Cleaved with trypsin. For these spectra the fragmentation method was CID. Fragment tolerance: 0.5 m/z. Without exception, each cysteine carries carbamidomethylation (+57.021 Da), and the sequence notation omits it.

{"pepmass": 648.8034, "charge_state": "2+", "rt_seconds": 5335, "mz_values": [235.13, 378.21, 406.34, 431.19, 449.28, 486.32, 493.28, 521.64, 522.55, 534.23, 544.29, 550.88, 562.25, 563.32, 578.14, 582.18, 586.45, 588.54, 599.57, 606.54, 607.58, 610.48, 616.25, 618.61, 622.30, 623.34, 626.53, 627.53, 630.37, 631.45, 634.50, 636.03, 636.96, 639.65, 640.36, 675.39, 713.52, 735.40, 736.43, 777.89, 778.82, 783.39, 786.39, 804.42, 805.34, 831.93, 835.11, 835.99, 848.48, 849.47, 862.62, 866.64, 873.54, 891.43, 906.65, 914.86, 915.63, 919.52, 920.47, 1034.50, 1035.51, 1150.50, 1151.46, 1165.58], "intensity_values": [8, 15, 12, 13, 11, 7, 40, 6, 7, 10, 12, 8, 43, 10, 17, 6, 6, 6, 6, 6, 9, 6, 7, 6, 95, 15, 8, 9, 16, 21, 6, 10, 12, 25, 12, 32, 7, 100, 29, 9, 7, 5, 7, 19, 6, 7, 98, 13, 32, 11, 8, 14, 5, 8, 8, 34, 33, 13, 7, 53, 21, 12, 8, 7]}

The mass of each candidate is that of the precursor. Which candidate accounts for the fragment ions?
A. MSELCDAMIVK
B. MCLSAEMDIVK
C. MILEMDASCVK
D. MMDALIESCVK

Answer: D

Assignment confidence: 99%
Annotated peaks: 406.34 y3 | 493.28 y4 | 622.30 y5 | 735.40 y6 | 848.48 y7 | 919.52 y8 | 1034.50 y9 | 1165.58 y10 | 378.21 b3 | 449.28 b4 | 562.25 b5 | 675.39 b6 | 804.42 b7 | 891.43 b8 | 1150.50 b10 | 431.19 b4-H2O | 544.29 b5-H2O | 786.39 b7-H2O | 873.54 b8-H2O | 235.13 a2 | 534.23 a5 | 639.65 precursor-H2O^2+ | 563.32 b5 13C | 623.34 y5 13C | 736.43 y6 13C | 805.34 b7 13C | 849.47 y7 13C | 920.47 y8 13C | 1035.51 y9 13C | 1151.46 b10 13C